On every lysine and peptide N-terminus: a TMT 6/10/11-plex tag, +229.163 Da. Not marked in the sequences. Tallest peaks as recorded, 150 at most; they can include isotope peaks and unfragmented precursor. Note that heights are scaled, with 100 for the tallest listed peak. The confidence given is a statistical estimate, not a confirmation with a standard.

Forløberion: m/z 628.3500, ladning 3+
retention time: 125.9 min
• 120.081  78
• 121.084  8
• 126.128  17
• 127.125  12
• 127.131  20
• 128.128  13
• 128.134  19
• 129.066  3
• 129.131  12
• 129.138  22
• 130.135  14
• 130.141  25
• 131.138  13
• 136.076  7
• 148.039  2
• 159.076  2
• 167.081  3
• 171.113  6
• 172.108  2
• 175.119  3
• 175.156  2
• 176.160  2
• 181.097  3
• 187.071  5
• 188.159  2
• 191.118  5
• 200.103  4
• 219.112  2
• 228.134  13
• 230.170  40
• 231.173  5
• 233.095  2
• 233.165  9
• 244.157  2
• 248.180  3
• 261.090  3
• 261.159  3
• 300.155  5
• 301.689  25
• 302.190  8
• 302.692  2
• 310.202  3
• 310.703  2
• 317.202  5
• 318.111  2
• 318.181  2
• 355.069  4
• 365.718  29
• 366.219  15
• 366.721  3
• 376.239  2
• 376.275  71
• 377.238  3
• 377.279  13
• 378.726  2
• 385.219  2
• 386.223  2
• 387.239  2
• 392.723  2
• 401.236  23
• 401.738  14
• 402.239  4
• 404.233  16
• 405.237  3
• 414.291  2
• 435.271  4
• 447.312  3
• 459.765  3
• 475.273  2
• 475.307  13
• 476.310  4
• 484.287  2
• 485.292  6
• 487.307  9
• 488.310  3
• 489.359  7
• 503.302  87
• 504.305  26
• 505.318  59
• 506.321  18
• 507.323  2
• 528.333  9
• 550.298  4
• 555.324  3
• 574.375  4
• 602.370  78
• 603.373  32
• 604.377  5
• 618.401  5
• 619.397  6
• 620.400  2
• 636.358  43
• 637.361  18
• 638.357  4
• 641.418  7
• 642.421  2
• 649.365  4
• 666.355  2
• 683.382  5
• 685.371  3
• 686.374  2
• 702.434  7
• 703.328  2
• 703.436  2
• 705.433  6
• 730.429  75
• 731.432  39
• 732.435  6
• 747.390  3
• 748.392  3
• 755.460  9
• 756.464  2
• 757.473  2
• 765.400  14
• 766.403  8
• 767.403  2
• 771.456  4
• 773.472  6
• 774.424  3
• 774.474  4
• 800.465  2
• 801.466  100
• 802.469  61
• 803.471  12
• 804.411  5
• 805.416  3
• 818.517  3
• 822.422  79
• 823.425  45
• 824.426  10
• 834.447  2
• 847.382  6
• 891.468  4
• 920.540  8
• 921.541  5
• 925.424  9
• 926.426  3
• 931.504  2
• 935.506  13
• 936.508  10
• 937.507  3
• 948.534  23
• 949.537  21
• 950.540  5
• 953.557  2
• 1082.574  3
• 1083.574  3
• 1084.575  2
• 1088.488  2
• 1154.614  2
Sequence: SSVVQAFLGEMEK (prob. 0.99)
Modified residues: only the fixed ones
Calculated mass: 1882.0276 Da
Bond coverage: 12 of 12
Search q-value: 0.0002
Protein: ABC-type glutathione-S-conjugate transporter (MRP, Q7KTC0)
Organism: Drosophila melanogaster
Order taken from the database: none
Labelled peaks:
120.08 imm F
121.08 imm F isotope
126.13 reporter
127.13 reporter
127.13 reporter
128.13 reporter
128.13 reporter
129.13 reporter
129.14 reporter
130.14 reporter
130.14 reporter
131.14 reporter
159.08 internal GE-CO
171.11 internal LG
172.11 internal QA-CO
187.07 internal GE
191.12 internal AF-CO
200.10 internal QA
219.11 internal AF
228.13 internal VQ
230.17 whole tag
231.17 whole tag isotope
233.10 internal EM-CO
233.17 internal FL-CO
244.16 y2-H2O++
261.09 internal EM
261.16 internal FL
300.16 internal LGE
317.20 b1
318.11 internal GEM
318.18 internal FLG
376.24 a2
376.28 y1
377.28 y1 isotope
386.22 b2-H2O
404.23 b2
405.24 b2 isotope
475.31 a3
476.31 a3 isotope
485.29 b3-H2O
487.31 y2-H2O
488.31 y2-H2O isotope
503.30 b3
504.31 b3 isotope
505.32 y2
506.32 y2 isotope
507.32 y2 2nd isotope
574.38 a4
602.37 b4
603.37 b4 isotope
604.38 b4 2nd isotope
636.36 y3
637.36 y3 isotope
702.43 a5
703.44 a5 isotope
730.43 b5
731.43 b5 isotope
732.44 b5 2nd isotope
747.39 y4-H2O
748.39 y4-H2O isotope
765.40 y4
766.40 y4 isotope
767.40 y4 2nd isotope
773.47 a6
774.47 a6 isotope
801.47 b6
802.47 b6 isotope
803.47 b6 2nd isotope
804.41 y5-H2O
805.42 y5-H2O isotope
822.42 y5
823.43 y5 isotope
824.43 y5 2nd isotope
920.54 a7
921.54 a7 isotope
931.50 b7-NH3
935.51 y6
936.51 y6 isotope
937.51 y6 2nd isotope
948.53 b7
949.54 b7 isotope
950.54 b7 2nd isotope
1082.57 y7
1083.57 y7 isotope
1084.58 y7 2nd isotope

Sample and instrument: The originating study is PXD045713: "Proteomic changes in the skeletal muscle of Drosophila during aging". The sample material stems from Drosophila melanogaster. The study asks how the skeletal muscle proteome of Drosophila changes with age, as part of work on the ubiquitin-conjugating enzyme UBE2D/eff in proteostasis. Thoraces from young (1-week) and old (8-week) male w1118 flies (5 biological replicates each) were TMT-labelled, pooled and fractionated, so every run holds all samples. Conditions of this sample: run type: fraction series; strain: w1118; material: thorax (skeletal muscle), male; mixed conditions: age 1 week and 8 weeks; fraction: 8. The sample was digested using trypsin. The peptide ions were fragmented by HCD; the mass spectrometer was Orbitrap Fusion.